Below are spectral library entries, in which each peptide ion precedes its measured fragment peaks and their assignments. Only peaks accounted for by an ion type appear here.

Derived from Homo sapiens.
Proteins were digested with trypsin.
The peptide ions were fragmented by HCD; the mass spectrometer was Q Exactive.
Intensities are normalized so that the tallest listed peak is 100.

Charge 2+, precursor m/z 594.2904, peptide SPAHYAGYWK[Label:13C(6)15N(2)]
<pre>
110.072 ... 78.7 = imm H,
136.076 ... 14.5 = imm Y,
137.117 ... 37.1 = y1-H2O,
155.127 ... 62.3 = y1,
157.097 ... 50.9 = a2,
159.092 ... 100.0 = imm W,
181.109 ... 6.9 = internal AH-CO,
185.092 ... 41.1 = b2,
209.104 ... 15.0 = internal AH,
238.119 ... 13.4 = b3-H2O,
256.130 ... 10.3 = b3,
273.135 ... 6.6 = internal HY-CO,
292.131 ... 5.3 = internal YAG,
301.130 ... 11.3 = internal HY,
324.181 ... 10.8 = y2-NH3,
341.206 ... 43.0 = y2,
365.194 ... 21.5 = a4,
372.167 ... 9.8 = internal AHY,
393.188 ... 24.6 = b4,
429.190 ... 5.4 = internal HYAG,
466.730 ... 53.3 = y7²⁺,
478.206 ... 6.6 = internal AGYW,
502.247 ... 17.9 = y8²⁺,
528.254 ... 8.7 = a5,
550.774 ... 27.9 = y9²⁺,
556.252 ... 12.9 = b5,
561.288 ... 13.5 = y4,
585.280 ... 5.3 = precursor-H2O²⁺,
627.285 ... 6.6 = b6,
632.329 ... 27.1 = y5,
684.306 ... 19.4 = b7,
795.393 ... 52.9 = y6,
819.374 ... 15.7 = a8,
847.374 ... 36.2 = b8,
932.449 ... 30.4 = y7,
1003.493 ... 26.3 = y8,
1033.451 ... 8.4 = b9
</pre>
Probability correct: 99%

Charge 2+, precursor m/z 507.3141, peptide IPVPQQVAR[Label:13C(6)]
<pre>
169.134 ... 26.9 = internal PV-CO,
181.140 ... 5.3 = y1,
183.149 ... 26.3 = a2,
197.129 ... 19.9 = internal PV,
211.145 ... 35.0 = b2,
226.120 ... 5.7 = internal PQ,
310.214 ... 6.2 = b3,
325.188 ... 4.4 = internal VPQ,
352.712 ... 38.5 = y6²⁺,
354.179 ... 3.0 = internal PQQ,
402.243 ... 3.1 = y7²⁺,
450.771 ... 3.0 = y8²⁺,
479.304 ... 8.1 = y4,
607.360 ... 8.7 = y5,
704.416 ... 100.0 = y6,
803.490 ... 15.6 = y7,
900.540 ... 15.3 = y8
</pre>
Probability correct: 99%

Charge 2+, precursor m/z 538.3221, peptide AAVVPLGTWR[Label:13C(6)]
<pre>
115.087 ... 5.4 = a2,
143.082 ... 14.3 = b2,
159.092 ... 1.2 = imm W,
171.114 ... 1.7 = internal AV,
171.149 ... 5.5 = internal VV-CO,
181.139 ... 3.6 = y1,
183.150 ... 6.8 = internal PL-CO,
197.129 ... 15.8 = internal VP,
199.145 ... 1.9 = internal VV,
211.144 ... 3.2 = internal PL,
214.157 ... 1.1 = a3,
242.150 ... 56.9 = b3,
296.197 ... 1.3 = internal VVP,
313.223 ... 3.9 = a4,
341.220 ... 3.3 = b4,
367.219 ... 1.9 = y2,
368.216 ... 16.7 = y6²⁺,
417.752 ... 1.5 = y7²⁺,
508.264 ... 1.6 = y4-NH3,
525.289 ... 12.2 = y4,
638.372 ... 7.2 = y5,
717.413 ... 3.0 = y6-H2O,
718.399 ... 5.4 = y6-NH3,
735.425 ... 100.0 = y6,
834.495 ... 13.7 = y7
</pre>
Probability correct: 99%